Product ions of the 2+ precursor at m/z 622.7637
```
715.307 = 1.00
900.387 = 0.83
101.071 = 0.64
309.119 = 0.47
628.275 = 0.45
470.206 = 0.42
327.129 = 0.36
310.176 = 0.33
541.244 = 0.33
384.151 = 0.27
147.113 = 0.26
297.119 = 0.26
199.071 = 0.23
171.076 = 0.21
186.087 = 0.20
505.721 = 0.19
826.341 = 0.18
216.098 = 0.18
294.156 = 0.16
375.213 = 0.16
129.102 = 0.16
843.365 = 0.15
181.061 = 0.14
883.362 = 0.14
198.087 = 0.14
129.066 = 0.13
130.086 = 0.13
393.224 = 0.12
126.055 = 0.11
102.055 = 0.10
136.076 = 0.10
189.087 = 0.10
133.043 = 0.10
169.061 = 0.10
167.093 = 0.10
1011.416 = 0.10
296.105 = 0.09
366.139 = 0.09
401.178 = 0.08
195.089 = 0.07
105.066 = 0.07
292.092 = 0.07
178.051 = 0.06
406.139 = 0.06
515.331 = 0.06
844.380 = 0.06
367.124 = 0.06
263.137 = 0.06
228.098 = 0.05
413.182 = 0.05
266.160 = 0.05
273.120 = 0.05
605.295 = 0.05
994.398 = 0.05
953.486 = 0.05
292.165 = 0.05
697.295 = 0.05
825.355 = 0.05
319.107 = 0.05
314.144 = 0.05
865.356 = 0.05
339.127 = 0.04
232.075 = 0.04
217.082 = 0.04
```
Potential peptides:
- ESQGQSSAC(cam)YK	99%
Modified residues: carbamidomethylation on C9
Formula: C49H77N15O21S
Calculated monoisotopic mass: 1243.5139 Da
Explained intensity: 72%
Measured neutral mass: 1243.513 Da
Termini: one end was not made by the enzyme
Order not shown by the fragments: E1-S2
Fragment ions: y1 (147.113), y2 (310.176), y3 (470.206), y4 (541.244), y5 (628.275), y6 (715.307), y7 (843.365), y8 (900.387), b2 (217.082), y1-H2O (129.102), y1-NH3 (130.086), y2-H2O (292.165), y6-H2O (697.295), y7-H2O (825.355), y7-NH3 (826.341), y7-H2O^2+ (413.182), y8-NH3 (883.362), y9-NH3 (1011.416), y9-H2O^2+ (505.721), b2-H2O (199.071), b3-H2O (327.129), b4-H2O (384.151), a1 (102.055), a2 (189.087), internal QG (186.087), internal SQ-H2O (198.087), internal SQ (216.098), internal AC(cam) (232.075), internal SQG (273.120), internal QGQ (314.144), internal SAC(cam) (319.107), internal SQGQ (401.178), internal SSAC(cam) (406.139), imm(Q) (101.071), imm(C(cam)) (133.043), imm(Y) (136.076)

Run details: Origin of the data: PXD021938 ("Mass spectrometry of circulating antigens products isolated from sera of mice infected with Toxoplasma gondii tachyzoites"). Recorded for this sample: organism: Mus musculus infected with Toxoplasma gondii; material: serum; treatment: infection with T. gondii RH tachyzoites; time: 60 h post-infection; extract: immunoprecipitation with anti-ESA mouse serum, SDS-PAGE. Digestion enzyme: trypsin. Acquired on Q Exactive HF.